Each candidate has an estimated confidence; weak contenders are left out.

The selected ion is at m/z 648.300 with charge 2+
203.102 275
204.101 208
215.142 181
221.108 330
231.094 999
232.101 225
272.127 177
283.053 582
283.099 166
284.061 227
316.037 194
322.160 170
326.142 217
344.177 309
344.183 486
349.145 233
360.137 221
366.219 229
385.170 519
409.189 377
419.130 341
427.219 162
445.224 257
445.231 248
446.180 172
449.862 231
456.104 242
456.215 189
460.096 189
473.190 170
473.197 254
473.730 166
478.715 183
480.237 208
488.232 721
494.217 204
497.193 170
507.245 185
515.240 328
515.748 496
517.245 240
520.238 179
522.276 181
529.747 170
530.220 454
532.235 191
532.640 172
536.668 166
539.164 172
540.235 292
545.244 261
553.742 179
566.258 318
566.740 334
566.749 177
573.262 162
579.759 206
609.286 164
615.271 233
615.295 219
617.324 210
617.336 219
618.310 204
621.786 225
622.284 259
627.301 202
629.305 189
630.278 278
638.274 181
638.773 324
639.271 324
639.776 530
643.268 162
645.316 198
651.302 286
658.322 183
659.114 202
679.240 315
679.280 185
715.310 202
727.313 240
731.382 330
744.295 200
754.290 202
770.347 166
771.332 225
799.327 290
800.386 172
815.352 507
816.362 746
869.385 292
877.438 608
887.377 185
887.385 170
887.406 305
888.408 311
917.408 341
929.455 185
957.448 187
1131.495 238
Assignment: TEITAEGNASTTT
Confidence: 0.99
Modifications: none | Molecular formula: C51H86N14O25 | Monoisotopic mass: 1294.5889 Da | Explained intensity: 22% | Protein match: Triadin (Trdn, E9Q9K5) | Protein positions: 2-14 | Precursor neutral mass: 1294.585 Da | Order not fixed by the main ion series: T1-E2, A5-E6, G7-N8
Fragment ions: a2 203.10, b2 231.09, y3 322.16, b3 344.18, y4 409.19, b4-H2O 427.22, b4 445.23, y5 480.24, b6-H2O 627.30, p-NH3^2 639.78, b6 645.32, y7 651.30, b8 816.36, b9-H2O 869.39, b9 887.41, b9 iso1 888.41

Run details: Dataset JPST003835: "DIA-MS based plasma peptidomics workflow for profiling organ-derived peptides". The origin of the sample is Mus musculus. Recorded for this sample: material: muscle; extract: endogenous peptide extract. Keep in mind that nobody digested this sample with a protease before measuring it. Data were collected on timsTOF HT.